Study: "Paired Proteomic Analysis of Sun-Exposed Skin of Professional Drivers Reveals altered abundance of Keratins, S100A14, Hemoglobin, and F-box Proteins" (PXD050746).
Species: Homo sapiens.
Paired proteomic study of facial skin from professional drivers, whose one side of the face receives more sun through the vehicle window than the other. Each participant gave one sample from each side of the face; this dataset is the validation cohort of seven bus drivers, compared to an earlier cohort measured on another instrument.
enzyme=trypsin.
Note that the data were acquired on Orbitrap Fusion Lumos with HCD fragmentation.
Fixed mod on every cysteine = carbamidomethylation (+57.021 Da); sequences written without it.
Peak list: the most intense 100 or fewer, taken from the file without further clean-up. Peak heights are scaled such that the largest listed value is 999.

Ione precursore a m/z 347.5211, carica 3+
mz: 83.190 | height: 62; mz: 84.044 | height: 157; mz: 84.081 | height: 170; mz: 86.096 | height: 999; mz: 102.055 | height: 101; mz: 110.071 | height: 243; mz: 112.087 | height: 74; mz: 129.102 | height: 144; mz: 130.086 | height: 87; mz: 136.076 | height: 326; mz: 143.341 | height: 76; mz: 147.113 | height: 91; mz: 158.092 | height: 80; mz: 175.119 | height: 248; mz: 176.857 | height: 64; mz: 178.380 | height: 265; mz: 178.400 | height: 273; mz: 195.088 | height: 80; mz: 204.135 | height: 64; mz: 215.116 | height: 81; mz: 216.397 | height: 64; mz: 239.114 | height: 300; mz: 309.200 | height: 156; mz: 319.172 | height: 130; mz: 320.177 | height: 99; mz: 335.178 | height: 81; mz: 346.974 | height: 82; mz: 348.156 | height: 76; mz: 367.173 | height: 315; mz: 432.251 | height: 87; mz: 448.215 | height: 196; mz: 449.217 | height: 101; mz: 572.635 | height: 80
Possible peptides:
  THQLIESGR (prob. 98%)
Mods: none | Elemental formula: C43H73N15O15 | Mass error: +0.4 ppm | Bonds covered: 5 of 8 | Protein match: Phospholipase B1, membrane-associated (PLB1, Q6P1J6) | Protein positions: 608-616 | Precursor neutral mass: 1039.541 Da | Stretches of unproven order: T1-H2, S7-G8
Peak assignments:
mz,ion
175.119,y1
319.172,y3
448.215,y4
239.114,b2
367.173,b3
158.092,y1-NH3
215.116,y2-NH3
84.044,imm E-H2O
86.096,imm L/I
102.055,imm E
110.071,imm H
112.087,imm R-NH3
449.217,y4 M+1